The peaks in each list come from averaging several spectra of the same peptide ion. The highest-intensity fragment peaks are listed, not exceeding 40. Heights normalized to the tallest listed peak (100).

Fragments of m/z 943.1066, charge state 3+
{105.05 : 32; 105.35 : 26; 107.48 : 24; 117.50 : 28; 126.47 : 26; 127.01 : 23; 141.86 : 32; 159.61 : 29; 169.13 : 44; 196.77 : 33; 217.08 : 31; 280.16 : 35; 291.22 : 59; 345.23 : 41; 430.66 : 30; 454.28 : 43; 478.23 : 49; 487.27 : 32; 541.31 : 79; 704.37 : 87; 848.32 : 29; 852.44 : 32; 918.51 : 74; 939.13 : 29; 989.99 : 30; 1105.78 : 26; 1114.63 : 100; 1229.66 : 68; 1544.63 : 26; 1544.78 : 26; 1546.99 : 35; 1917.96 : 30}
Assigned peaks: {"y1": 291.22, "y2": 454.28, "y3": 541.31, "y4": 704.37, "y6": 918.51, "y8": 1114.63, "y9": 1229.66, "y12": 1544.78, "b2": 345.23, "internal-TD": 217.08}
What it could be:
#1 [+144.1021]-SLPEES[+79.9663]GEETDTVDPVTLYSYK[+144.1021] (confidence 85%)
Theoretical neutral mass: 2826.2980 Da; Species: Mus musculus

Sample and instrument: The sample was taken from Mus musculus. Fragmentation type: HCD.